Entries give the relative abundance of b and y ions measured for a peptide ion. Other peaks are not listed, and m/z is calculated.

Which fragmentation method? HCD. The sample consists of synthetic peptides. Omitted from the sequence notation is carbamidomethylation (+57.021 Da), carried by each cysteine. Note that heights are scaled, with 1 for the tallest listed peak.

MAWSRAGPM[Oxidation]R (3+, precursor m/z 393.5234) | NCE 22
m/z=203.085, ab=0.11, label=b(2)
m/z=395.703, ab=0.13, label=y(7)++
m/z=488.743, ab=1.00, label=y(8)++
m/z=524.261, ab=0.98, label=y(9)++

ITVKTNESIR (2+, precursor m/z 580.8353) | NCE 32
m/z=175.119, ab=0.12, label=y(1)
m/z=215.139, ab=0.26, label=b(2)
m/z=288.203, ab=0.02, label=y(2)
m/z=375.235, ab=0.09, label=y(3)
m/z=424.235, ab=0.56, label=y(7)++
m/z=442.302, ab=0.01, label=b(4)
m/z=473.769, ab=0.40, label=y(8)++
m/z=504.278, ab=0.04, label=y(4)
m/z=524.293, ab=0.53, label=y(9)++
m/z=543.350, ab=0.03, label=b(5)
m/z=618.321, ab=0.22, label=y(5)
m/z=719.368, ab=1.00, label=y(6)
m/z=786.436, ab=0.02, label=b(7)
m/z=847.463, ab=0.68, label=y(7)
m/z=946.532, ab=0.43, label=y(8)
m/z=986.552, ab=0.01, label=b(9)
m/z=1047.579, ab=0.09, label=y(9)

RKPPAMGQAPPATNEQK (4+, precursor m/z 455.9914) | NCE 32
m/z=147.113, ab=0.05, label=y(1)
m/z=275.171, ab=0.07, label=y(2)
m/z=275.677, ab=0.01, label=b(5)++
m/z=285.203, ab=0.01, label=b(2)
m/z=289.494, ab=0.01, label=b(8)+++
m/z=341.197, ab=0.04, label=b(6)++
m/z=345.524, ab=0.01, label=b(10)+++
m/z=369.708, ab=0.02, label=b(7)++
m/z=394.201, ab=0.07, label=y(7)++
m/z=404.214, ab=0.03, label=y(3)
m/z=433.737, ab=0.46, label=b(8)++
m/z=442.727, ab=0.21, label=y(8)++
m/z=469.255, ab=1.00, label=b(9)++
m/z=517.782, ab=0.04, label=b(10)++
m/z=518.257, ab=0.09, label=y(4)
m/z=550.346, ab=0.04, label=b(5)
m/z=601.827, ab=0.02, label=b(12)++
m/z=619.305, ab=0.22, label=y(5)
m/z=681.386, ab=0.02, label=b(6)
m/z=690.342, ab=0.19, label=y(6)
m/z=738.408, ab=0.01, label=b(7)
m/z=787.394, ab=0.48, label=y(7)
m/z=866.466, ab=0.03, label=b(8)
m/z=884.447, ab=0.03, label=y(8)
m/z=937.504, ab=0.02, label=b(9)

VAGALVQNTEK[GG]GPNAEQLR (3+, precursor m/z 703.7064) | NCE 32
m/z=171.113, ab=0.24, label=b(2)
m/z=175.119, ab=0.13, label=y(1)
m/z=228.134, ab=0.36, label=b(3)
m/z=288.203, ab=0.06, label=y(2)
m/z=299.171, ab=0.16, label=b(4)
m/z=412.255, ab=0.11, label=b(5)
m/z=414.222, ab=0.08, label=y(7)++
m/z=416.262, ab=0.11, label=y(3)
m/z=442.733, ab=0.02, label=y(8)++
m/z=511.324, ab=0.03, label=b(6)
m/z=545.304, ab=0.12, label=y(4)
m/z=563.802, ab=0.08, label=y(9)++
m/z=616.341, ab=0.10, label=y(5)
m/z=678.847, ab=0.06, label=y(11)++
m/z=730.384, ab=0.08, label=y(6)
m/z=735.868, ab=0.04, label=y(12)++
m/z=799.898, ab=0.05, label=y(13)++
m/z=827.437, ab=0.37, label=y(7)
m/z=849.432, ab=0.13, label=y(14)++
m/z=884.458, ab=1.00, label=y(8)
m/z=905.974, ab=0.04, label=y(15)++
m/z=1005.522, ab=0.10, label=y(18)++
m/z=1126.596, ab=0.37, label=y(9)
m/z=1255.639, ab=0.15, label=y(10)
m/z=1356.687, ab=0.11, label=y(11)
m/z=1470.729, ab=0.11, label=y(12)
m/z=1598.788, ab=0.09, label=y(13)

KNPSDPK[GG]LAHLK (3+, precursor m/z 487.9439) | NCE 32
m/z=147.113, ab=0.22, label=y(1)
m/z=243.145, ab=0.15, label=b(2)
m/z=260.197, ab=0.22, label=y(2)
m/z=340.198, ab=0.07, label=b(3)
m/z=397.256, ab=0.17, label=y(3)
m/z=460.787, ab=1.00, label=y(7)++
m/z=468.293, ab=0.24, label=y(4)
m/z=518.301, ab=0.04, label=y(8)++
m/z=542.257, ab=0.71, label=b(5)
m/z=561.817, ab=0.03, label=y(9)++
m/z=581.377, ab=0.45, label=y(5)
m/z=610.343, ab=0.37, label=y(10)++
m/z=639.310, ab=0.04, label=b(6)
m/z=823.515, ab=0.10, label=y(6)
m/z=881.448, ab=0.03, label=b(7)
m/z=920.568, ab=0.21, label=y(7)
m/z=1035.595, ab=0.05, label=y(8)
m/z=1122.627, ab=0.07, label=y(9)

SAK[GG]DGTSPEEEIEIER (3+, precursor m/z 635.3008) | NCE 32
m/z=159.076, ab=0.13, label=b(2)
m/z=175.119, ab=0.26, label=y(1)
m/z=287.135, ab=0.05, label=b(5)++
m/z=304.162, ab=0.20, label=y(2)
m/z=330.190, ab=0.04, label=y(5)++
m/z=401.214, ab=0.23, label=b(3)
m/z=417.246, ab=0.42, label=y(3)
m/z=429.701, ab=0.01, label=b(8)++
m/z=494.223, ab=0.02, label=b(9)++
m/z=516.241, ab=0.16, label=b(4)
m/z=546.288, ab=1.00, label=y(4)
m/z=558.744, ab=0.02, label=b(10)++
m/z=572.280, ab=0.49, label=y(9)++
m/z=615.796, ab=0.05, label=y(10)++
m/z=623.265, ab=0.01, label=b(11)++
m/z=659.372, ab=0.73, label=y(5)
m/z=674.310, ab=0.12, label=b(6)
m/z=744.328, ab=0.06, label=b(13)++
m/z=761.342, ab=0.31, label=b(7)
m/z=788.415, ab=0.56, label=y(6)
m/z=873.413, ab=0.04, label=y(14)++
m/z=917.457, ab=0.62, label=y(7)
m/z=987.438, ab=0.07, label=b(9)
m/z=1046.500, ab=0.29, label=y(8)
m/z=1116.480, ab=0.04, label=b(10)
m/z=1143.553, ab=0.22, label=y(9)
m/z=1230.585, ab=0.04, label=y(10)
m/z=1245.523, ab=0.06, label=b(11)
m/z=1388.654, ab=0.02, label=y(12)

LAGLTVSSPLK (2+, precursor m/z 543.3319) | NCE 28
m/z=147.113, ab=0.03, label=y(1)
m/z=185.128, ab=0.45, label=b(2)
m/z=242.150, ab=0.43, label=b(3)
m/z=355.234, ab=0.09, label=b(4)
m/z=357.250, ab=0.12, label=y(3)
m/z=366.219, ab=0.02, label=y(7)++
m/z=422.761, ab=0.01, label=y(8)++
m/z=444.282, ab=0.09, label=y(4)
m/z=456.282, ab=0.04, label=b(5)
m/z=486.790, ab=0.01, label=y(10)++
m/z=531.314, ab=0.25, label=y(5)
m/z=555.350, ab=0.01, label=b(6)
m/z=630.382, ab=0.29, label=y(6)
m/z=731.430, ab=0.95, label=y(7)
m/z=844.514, ab=0.09, label=y(8)
m/z=901.535, ab=1.00, label=y(9)
m/z=972.572, ab=0.30, label=y(10)

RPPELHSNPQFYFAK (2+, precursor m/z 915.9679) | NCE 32
m/z=147.113, ab=0.09, label=y(1)
m/z=218.150, ab=0.20, label=y(2)
m/z=254.161, ab=0.03, label=b(2)
m/z=365.218, ab=0.27, label=y(3)
m/z=466.241, ab=0.19, label=b(8)++
m/z=480.257, ab=0.05, label=b(4)
m/z=514.767, ab=0.12, label=b(9)++
m/z=528.282, ab=0.24, label=y(4)
m/z=578.797, ab=0.80, label=b(10)++
m/z=593.341, ab=0.04, label=b(5)
m/z=652.331, ab=1.00, label=b(11)++
m/z=675.350, ab=0.09, label=y(5)
m/z=730.399, ab=0.12, label=b(6)
m/z=733.862, ab=0.59, label=b(12)++
m/z=807.397, ab=0.30, label=b(13)++
m/z=817.432, ab=0.04, label=b(7)
m/z=837.917, ab=0.05, label=y(14)++
m/z=842.915, ab=0.21, label=b(14)++
m/z=900.461, ab=0.21, label=y(7)
m/z=931.474, ab=0.44, label=b(8)
m/z=1101.536, ab=0.04, label=y(9)
m/z=1156.586, ab=0.17, label=b(10)
m/z=1303.654, ab=0.11, label=b(11)
m/z=1466.718, ab=0.10, label=b(12)

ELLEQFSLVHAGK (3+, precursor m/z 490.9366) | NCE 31
m/z=147.113, ab=0.05, label=y(1)
m/z=204.134, ab=0.16, label=y(2)
m/z=206.619, ab=0.04, label=y(4)++
m/z=243.134, ab=0.72, label=b(2)
m/z=256.153, ab=0.03, label=y(5)++
m/z=275.171, ab=0.31, label=y(3)
m/z=312.695, ab=0.09, label=y(6)++
m/z=356.218, ab=0.32, label=b(3)
m/z=412.230, ab=0.62, label=y(4)
m/z=429.745, ab=0.41, label=y(8)++
m/z=485.261, ab=1.00, label=b(4)
m/z=493.775, ab=0.22, label=y(9)++
m/z=511.299, ab=0.50, label=y(5)
m/z=558.296, ab=0.27, label=y(10)++
m/z=614.838, ab=0.29, label=y(11)++
m/z=624.383, ab=0.33, label=y(6)
m/z=711.415, ab=0.72, label=y(7)
m/z=858.483, ab=0.48, label=y(8)
m/z=986.542, ab=0.07, label=y(9)

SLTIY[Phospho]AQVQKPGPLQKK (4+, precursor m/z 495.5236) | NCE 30
m/z=147.113, ab=0.13, label=y(1)
m/z=201.123, ab=0.35, label=b(2)
m/z=275.208, ab=0.07, label=y(2)
m/z=302.171, ab=0.07, label=b(3)
m/z=384.242, ab=0.13, label=y(7)++
m/z=403.266, ab=0.04, label=y(3)
m/z=448.290, ab=0.16, label=y(8)++
m/z=512.319, ab=0.09, label=y(9)++
m/z=522.280, ab=0.04, label=y(13)+++
m/z=559.974, ab=0.29, label=y(14)+++
m/z=561.853, ab=0.24, label=y(10)++
m/z=593.657, ab=0.36, label=y(15)+++
m/z=625.883, ab=0.09, label=y(11)++
m/z=658.285, ab=0.08, label=b(5)
m/z=661.401, ab=0.18, label=y(12)++
m/z=670.425, ab=0.06, label=y(6)
m/z=767.477, ab=0.71, label=y(7)
m/z=782.916, ab=1.00, label=y(13)++
m/z=895.572, ab=0.09, label=y(8)
m/z=1122.699, ab=0.04, label=y(10)

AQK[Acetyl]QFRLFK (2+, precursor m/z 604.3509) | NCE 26
m/z=147.113, ab=1.00, label=y(1)
m/z=200.103, ab=0.36, label=b(2)
m/z=294.181, ab=0.26, label=y(2)
m/z=370.208, ab=0.31, label=b(3)
m/z=401.222, ab=0.11, label=b(6)++
m/z=407.265, ab=0.10, label=y(3)
m/z=457.764, ab=0.21, label=b(7)++
m/z=504.803, ab=0.52, label=y(7)++
m/z=531.298, ab=0.14, label=b(8)++
m/z=563.366, ab=0.20, label=y(4)
m/z=568.832, ab=0.30, label=y(8)++
m/z=645.336, ab=0.04, label=b(5)
m/z=710.435, ab=0.32, label=y(5)
m/z=801.437, ab=0.21, label=b(6)
m/z=838.493, ab=0.44, label=y(6)
m/z=914.521, ab=0.30, label=b(7)
m/z=1008.599, ab=0.79, label=y(7)
m/z=1061.589, ab=0.52, label=b(8)

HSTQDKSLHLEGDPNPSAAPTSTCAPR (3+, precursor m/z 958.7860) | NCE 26
m/z=225.098, ab=0.27, label=b(2)
m/z=272.172, ab=0.13, label=y(2)
m/z=517.754, ab=0.07, label=b(9)++
m/z=569.231, ab=0.13, label=b(5)
m/z=574.296, ab=0.13, label=b(10)++
m/z=608.293, ab=0.27, label=y(12)++
m/z=638.818, ab=0.13, label=b(11)++
m/z=713.841, ab=0.33, label=y(14)++
m/z=724.842, ab=0.87, label=b(13)++
m/z=830.390, ab=0.47, label=b(15)++
m/z=889.420, ab=1.00, label=y(8)
m/z=897.442, ab=0.07, label=b(8)
m/z=922.432, ab=0.13, label=b(17)++
m/z=957.951, ab=0.13, label=b(18)++
m/z=960.457, ab=0.33, label=y(9)
m/z=993.469, ab=0.27, label=b(19)++
m/z=1031.494, ab=0.20, label=y(10)
m/z=1034.501, ab=0.07, label=b(9)
m/z=1118.526, ab=0.13, label=y(11)
m/z=1215.579, ab=0.60, label=y(12)
m/z=1426.674, ab=0.47, label=y(14)
m/z=1448.676, ab=0.33, label=b(13)
m/z=1727.765, ab=0.13, label=y(17)

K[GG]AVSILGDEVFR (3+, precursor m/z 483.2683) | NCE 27
m/z=175.119, ab=0.06, label=y(1)
m/z=314.182, ab=0.03, label=b(2)
m/z=322.187, ab=0.13, label=y(2)
m/z=333.166, ab=0.02, label=y(5)++
m/z=361.677, ab=0.02, label=y(6)++
m/z=363.729, ab=0.02, label=b(6)++
m/z=413.251, ab=0.06, label=b(3)
m/z=418.219, ab=0.07, label=y(7)++
m/z=421.256, ab=0.18, label=y(3)
m/z=474.761, ab=0.01, label=y(8)++
m/z=500.283, ab=0.14, label=b(4)
m/z=550.298, ab=0.21, label=y(4)
m/z=613.367, ab=0.87, label=b(5)
m/z=665.325, ab=0.19, label=y(5)
m/z=722.347, ab=1.00, label=y(6)
m/z=726.451, ab=0.08, label=b(6)
m/z=783.472, ab=0.03, label=b(7)
m/z=835.431, ab=0.14, label=y(7)
m/z=898.499, ab=0.02, label=b(8)
m/z=1027.542, ab=0.02, label=b(9)

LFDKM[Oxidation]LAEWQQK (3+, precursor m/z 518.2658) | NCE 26
m/z=147.113, ab=0.05, label=y(1)
m/z=261.160, ab=0.15, label=b(2)
m/z=275.171, ab=0.06, label=y(2)
m/z=295.158, ab=0.03, label=y(4)++
m/z=326.162, ab=0.02, label=b(5)++
m/z=376.187, ab=0.02, label=b(3)
m/z=382.704, ab=0.09, label=b(6)++
m/z=395.198, ab=0.02, label=y(6)++
m/z=403.230, ab=0.06, label=y(3)
m/z=418.223, ab=0.09, label=b(7)++
m/z=482.744, ab=0.03, label=b(8)++
m/z=504.282, ab=0.03, label=b(4)
m/z=575.784, ab=0.01, label=b(9)++
m/z=589.309, ab=0.44, label=y(4)
m/z=646.819, ab=0.94, label=y(10)++
m/z=651.317, ab=0.12, label=b(5)
m/z=718.352, ab=0.60, label=y(5)
m/z=720.353, ab=1.00, label=y(11)++
m/z=764.401, ab=0.13, label=b(6)
m/z=789.389, ab=0.17, label=y(6)
m/z=835.438, ab=0.07, label=b(7)
m/z=902.473, ab=0.06, label=y(7)
m/z=964.481, ab=0.06, label=b(8)
m/z=1049.508, ab=0.05, label=y(8)